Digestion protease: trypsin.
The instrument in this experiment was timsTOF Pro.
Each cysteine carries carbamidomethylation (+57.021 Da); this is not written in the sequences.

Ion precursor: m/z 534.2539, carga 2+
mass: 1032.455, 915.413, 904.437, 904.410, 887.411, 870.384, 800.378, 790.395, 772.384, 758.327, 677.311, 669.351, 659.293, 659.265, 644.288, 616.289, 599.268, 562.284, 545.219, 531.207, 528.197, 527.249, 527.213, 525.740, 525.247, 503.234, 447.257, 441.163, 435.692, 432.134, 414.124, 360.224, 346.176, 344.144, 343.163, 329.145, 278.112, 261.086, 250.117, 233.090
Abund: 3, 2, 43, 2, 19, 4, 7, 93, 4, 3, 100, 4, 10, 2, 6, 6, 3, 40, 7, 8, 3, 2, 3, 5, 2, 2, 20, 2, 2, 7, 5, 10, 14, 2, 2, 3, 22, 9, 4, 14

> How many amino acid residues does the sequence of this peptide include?
9 residues long.

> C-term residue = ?
Lysine (K).

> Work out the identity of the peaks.
677.311 [y6+], 790.395 [y7+], 904.437 [y8+], 562.284 [y5+], 278.112 [b2+], 447.257 [y4+], 887.411 [y8-NH3+], 360.224 [y3+], 261.086 [b2-NH3+], 432.134 [DDSN internal], 525.740 [parent-NH3++], 250.117 [a2+], 772.384 [y7-H2O+], 343.163 [NID internal], 344.144 [IDD internal], 525.247 [parent-H2O++]

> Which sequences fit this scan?
YNIDDSNVK
Certainty: 0.99

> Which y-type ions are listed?
y3, y4, y5, y6, y7 and y8.

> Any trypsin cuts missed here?
Missed cleavages: none.

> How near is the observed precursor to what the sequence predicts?
The theoretical value, m/z 534.2538, yields a relative error of +0.1 ppm.